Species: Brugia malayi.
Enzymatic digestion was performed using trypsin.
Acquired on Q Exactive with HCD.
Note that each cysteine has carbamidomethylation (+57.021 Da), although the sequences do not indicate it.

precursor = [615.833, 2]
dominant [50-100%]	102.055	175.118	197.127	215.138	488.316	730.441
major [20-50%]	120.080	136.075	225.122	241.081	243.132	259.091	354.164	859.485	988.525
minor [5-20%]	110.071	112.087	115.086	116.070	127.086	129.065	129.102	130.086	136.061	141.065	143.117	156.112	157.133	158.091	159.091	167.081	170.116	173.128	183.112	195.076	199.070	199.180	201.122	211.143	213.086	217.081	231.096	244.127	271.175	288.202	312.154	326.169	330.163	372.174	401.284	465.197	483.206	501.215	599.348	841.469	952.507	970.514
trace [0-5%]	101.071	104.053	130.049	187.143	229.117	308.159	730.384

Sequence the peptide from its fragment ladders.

Taking the precursor at m/z 615.833 with its charge of 2+, we get a neutral mass of 1229.651 Da.

y-ion ladder, read starting at the C-terminus, from H2O plus a proton (19.018):
y1 175.118: +156.100 = R
y2 288.202: +113.084 = L/I
y3 401.284: +113.082 = L/I
y4 488.316: +87.032 = S
y6 730.441: +242.125 = possibly E + L/I, or K + N (order not shown)
y7 859.485: +129.044 = E
y8 988.525: +129.040 = E
Last y ion to whole peptide (MH+): 242.13 = possibly E + L/I, or K + N (order not shown)

b series (read from the N-terminus; start 1.007, a proton):
b2 243.132: +242.125 = possibly E + L/I, or K + N (order not shown)
b3 372.174: +129.042 = E
b4 501.215: +129.041 = E

The steps fix [gap 242.125]EE[gap 242.125]SLLR, where a mass stands for residues that they leave open. I and L are not distinguished.

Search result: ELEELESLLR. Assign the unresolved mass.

The gap of 242.125 is EL, calculated 242.127.
The gap of 242.125 is LE, calculated 242.127.
The whole peptide comes to 1229.650 Da, against 1229.651 measured.

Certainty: 99%
Peak labels:
102.055 → a1
112.087 → immonium R-NH3
158.091 → y1-NH3
173.128 → int. SL-CO
175.118 → y1
183.112 → int. SL-H2O
199.070 → int. ES-H2O
201.122 → int. SL
215.138 → a2
217.081 → int. ES
225.122 → b2-H2O
231.096 → int. EE-CO
241.081 → int. EE-H2O
243.132 → b2
259.091 → int. EE
271.175 → y2-NH3
288.202 → y2
312.154 → int. LES-H2O
330.163 → int. LES
354.164 → b3-H2O
372.174 → b3
401.284 → y3
483.206 → b4-H2O
488.316 → y4
501.215 → b4
599.348 → y5-H2O
730.441 → y6
841.469 → y7-H2O
859.485 → y7
970.514 → y8-H2O
988.525 → y8